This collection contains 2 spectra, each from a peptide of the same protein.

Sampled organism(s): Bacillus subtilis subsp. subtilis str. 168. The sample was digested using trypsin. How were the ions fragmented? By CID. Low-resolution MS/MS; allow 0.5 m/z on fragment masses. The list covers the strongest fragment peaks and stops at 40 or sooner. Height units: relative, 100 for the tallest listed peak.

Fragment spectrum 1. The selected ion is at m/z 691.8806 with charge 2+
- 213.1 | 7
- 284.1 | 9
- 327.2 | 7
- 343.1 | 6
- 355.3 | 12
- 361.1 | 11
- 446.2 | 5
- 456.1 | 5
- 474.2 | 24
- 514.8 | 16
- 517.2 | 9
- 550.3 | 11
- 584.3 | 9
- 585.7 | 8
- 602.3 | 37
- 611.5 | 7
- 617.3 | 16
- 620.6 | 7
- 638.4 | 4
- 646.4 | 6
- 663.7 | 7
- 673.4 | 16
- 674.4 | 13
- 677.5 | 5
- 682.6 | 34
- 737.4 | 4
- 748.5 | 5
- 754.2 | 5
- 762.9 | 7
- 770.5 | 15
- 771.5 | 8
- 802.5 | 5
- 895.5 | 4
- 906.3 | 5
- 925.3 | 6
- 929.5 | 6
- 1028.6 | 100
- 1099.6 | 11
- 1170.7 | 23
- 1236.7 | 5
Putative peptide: LVAAPEGVEELQK [99%]
Explained peaks: 213.1 b2; 284.1 b3; 327.2 a4; 355.3 b4; 514.8 y9^2; 517.2 y4; 550.3 y10^2; 585.7 y11^2; 638.4 b7; 646.4 y5; 682.6 precursor-H2O^2; 737.4 b8; 802.5 y7; 1028.6 y9; 1099.6 y10; 1170.7 y11; 1236.7 b12

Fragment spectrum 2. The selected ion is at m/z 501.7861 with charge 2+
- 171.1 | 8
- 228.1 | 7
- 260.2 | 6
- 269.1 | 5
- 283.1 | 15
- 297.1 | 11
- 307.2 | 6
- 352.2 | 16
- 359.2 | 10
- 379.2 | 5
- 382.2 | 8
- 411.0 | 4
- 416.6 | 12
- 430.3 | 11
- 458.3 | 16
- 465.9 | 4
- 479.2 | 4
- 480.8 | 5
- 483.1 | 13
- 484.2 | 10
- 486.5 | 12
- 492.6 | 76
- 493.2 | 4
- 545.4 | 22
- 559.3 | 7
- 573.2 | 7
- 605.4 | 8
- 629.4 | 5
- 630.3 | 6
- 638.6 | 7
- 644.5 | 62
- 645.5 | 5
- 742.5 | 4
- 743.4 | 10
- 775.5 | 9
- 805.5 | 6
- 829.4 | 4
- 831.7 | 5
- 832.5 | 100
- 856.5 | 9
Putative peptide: GLGMVDGILK [99%]
Explained peaks: 171.1 b2; 228.1 b3; 260.2 y2; 359.2 b4; 379.2 y7-H2O^2; 416.6 y8^2; 430.3 y4; 458.3 b5; 492.6 precursor-H2O^2; 545.4 y5; 573.2 b6; 630.3 b7; 644.5 y6; 645.5 y6 iso1; 743.4 b8; 775.5 y7; 832.5 y8; 856.5 b9

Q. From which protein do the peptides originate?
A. Uracil phosphoribosyltransferase (upp, P39149).

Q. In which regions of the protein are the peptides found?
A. GLGMVDGILK (81-90), LVAAPEGVEELQK (160-172).

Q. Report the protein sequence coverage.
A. Residue count: 23 covered of 209 total (11%).